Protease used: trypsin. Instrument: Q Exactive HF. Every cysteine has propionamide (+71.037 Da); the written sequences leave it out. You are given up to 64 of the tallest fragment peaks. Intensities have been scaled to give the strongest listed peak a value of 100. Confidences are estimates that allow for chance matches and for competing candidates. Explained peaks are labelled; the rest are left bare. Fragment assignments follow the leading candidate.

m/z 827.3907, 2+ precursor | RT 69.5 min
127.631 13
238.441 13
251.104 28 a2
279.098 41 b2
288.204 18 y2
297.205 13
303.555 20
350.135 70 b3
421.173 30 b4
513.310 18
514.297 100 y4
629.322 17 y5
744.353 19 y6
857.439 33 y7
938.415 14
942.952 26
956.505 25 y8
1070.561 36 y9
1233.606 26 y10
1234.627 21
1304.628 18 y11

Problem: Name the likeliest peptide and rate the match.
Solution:
1. DYAAYNVLDDPQ(deam)LR, probability 98%

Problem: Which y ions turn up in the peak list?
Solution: y2, y4, y5, y6, y7, y8, y9, y10 and y11.